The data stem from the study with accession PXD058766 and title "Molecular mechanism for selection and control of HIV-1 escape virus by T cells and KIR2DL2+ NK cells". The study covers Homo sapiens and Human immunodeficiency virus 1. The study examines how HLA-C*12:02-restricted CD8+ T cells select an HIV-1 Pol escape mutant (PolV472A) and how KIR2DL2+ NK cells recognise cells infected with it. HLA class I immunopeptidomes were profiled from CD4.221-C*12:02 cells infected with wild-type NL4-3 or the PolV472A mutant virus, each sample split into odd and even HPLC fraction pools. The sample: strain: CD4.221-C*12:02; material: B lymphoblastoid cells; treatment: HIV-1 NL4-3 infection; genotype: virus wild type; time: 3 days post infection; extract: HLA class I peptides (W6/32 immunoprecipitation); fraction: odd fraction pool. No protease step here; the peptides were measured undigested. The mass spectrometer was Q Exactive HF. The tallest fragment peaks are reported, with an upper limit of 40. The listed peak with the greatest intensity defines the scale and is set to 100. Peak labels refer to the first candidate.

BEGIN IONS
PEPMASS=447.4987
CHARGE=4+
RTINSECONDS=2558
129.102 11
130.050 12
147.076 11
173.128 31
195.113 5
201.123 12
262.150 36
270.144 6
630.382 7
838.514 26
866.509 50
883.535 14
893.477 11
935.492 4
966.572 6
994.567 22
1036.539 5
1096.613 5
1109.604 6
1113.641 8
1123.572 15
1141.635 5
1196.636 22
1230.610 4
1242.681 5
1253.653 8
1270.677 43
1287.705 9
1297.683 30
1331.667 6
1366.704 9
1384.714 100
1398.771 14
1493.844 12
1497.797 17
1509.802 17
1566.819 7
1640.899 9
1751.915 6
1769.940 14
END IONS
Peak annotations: 147.076 (y1) | 630.382 (b5) | 866.509 (b7) | 994.567 (b8) | 1141.635 (b9) | 1270.677 (b10) | 1398.771 (b11) | 1640.899 (b13) | 130.050 (y1-NH3) | 1253.653 (b10-NH3) | 1493.844 (b12-H2O) | 838.514 (a7) | 966.572 (a8) | 1113.641 (a9) | 1242.681 (a10)
Likeliest peptide: RGIFRVHQFEKIEQ - 0.99
Mods: none
Error: +1.0 ppm
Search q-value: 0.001
From protein: Serine--tRNA ligase, cytoplasmic (SARS1, P49591)
Organism: Homo sapiens
Precursor neutral mass: 1785.966 Da
Order not shown by the fragments: R1-R5, V6-H7, I12-E13